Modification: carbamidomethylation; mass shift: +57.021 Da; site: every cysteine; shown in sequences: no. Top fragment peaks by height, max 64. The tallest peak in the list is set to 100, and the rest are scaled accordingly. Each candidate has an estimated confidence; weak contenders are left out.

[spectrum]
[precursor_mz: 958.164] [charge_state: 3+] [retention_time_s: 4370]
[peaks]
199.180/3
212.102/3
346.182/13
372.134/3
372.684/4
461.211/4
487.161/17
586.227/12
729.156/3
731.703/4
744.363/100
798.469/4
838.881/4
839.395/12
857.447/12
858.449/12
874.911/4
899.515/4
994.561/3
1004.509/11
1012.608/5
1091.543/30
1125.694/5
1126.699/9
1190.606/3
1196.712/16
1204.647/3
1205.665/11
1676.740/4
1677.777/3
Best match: ILK[+114.0429]ETVTLLAPNCDVSFIPSVDGGGR, probability 90%
Formula: C125H206N34O41S; Calculated monoisotopic mass: 2871.4800 Da; Bond coverage: 12 of 25; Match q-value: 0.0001; Protein: Hexokinase-3 (Hk3, Q3TRM8); Location: 437-462; Species: Mus musculus; Measured neutral mass: 2871.470 Da
Assignments: 346.182 [y4]; 461.211 [y5]; 744.363 [y8]; 372.684 [y8^2+]; 857.447 [y9]; 1004.509 [y10]; 1091.543 [y11]; 1190.606 [y12]; 1676.740 [y16]; 838.881 [y16^2+]; 798.469 [b6]; 899.515 [b7]; 1012.608 [b8]; 1125.694 [b9]; 1196.712 [b10]; 199.180 [a2]; 212.102 [int. PN]; 372.134 [int. PNC]; 487.161 [int. PNCD]; 586.227 [int. PNCDV]; 858.449 [y9 iso1]

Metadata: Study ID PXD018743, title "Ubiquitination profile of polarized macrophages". Derived from Mus musculus. Sample details: material: macrophages; treatment: lipopolysaccharide; extract: K-ε-GG ubiquitin remnant peptide enrichment. Cleaved with trypsin. MS2 spectra: HCD, acquired on Q Exactive.